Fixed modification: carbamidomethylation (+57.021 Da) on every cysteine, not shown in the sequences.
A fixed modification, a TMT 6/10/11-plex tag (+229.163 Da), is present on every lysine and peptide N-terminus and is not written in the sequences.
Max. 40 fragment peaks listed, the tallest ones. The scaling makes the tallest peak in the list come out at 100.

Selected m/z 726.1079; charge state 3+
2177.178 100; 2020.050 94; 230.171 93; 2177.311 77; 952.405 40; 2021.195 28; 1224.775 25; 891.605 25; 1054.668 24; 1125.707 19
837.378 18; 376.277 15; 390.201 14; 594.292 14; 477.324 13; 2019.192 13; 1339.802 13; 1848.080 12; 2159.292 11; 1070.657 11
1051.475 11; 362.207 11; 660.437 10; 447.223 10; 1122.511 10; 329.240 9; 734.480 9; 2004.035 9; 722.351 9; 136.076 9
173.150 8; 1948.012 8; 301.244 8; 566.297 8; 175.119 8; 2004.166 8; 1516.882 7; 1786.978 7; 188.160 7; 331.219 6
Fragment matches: 175.119 (y1 +R) | 660.437 (y3 +KQ) | 1848.080 (y12) | 329.240 (b1 +V) | 1516.882 (b10) | 301.244 (a1) | 230.171 (whole tag)
Potential peptides:
* VMAGTLKLEDKQR (probable)
Formula: C87[13C]12H173N22[15N]3O26S
From protein: Pescadillo homolog (PES1, O00541)
Protein's organism: Homo sapiens
Order not shown by the fragments: M2-D10, K11-Q12

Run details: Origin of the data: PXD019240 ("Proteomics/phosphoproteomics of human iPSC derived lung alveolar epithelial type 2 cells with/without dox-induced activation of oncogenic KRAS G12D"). The material is from Homo sapiens. Conditions of this sample: strain: iPSC line with NKX2-1 GFP and SFTPC tdTomato reporters; material: iPSC-derived alveolar epithelial type 2 cells; genotype: doxycycline-inducible KRAS G12D in AAVS1; extract: whole proteome; tmt mix: doxycycline vs vehicle. The proteins had been digested by trypsin. The spectra were recorded on Q Exactive HF-X. Note that fragments of known charge are reported as if singly charged.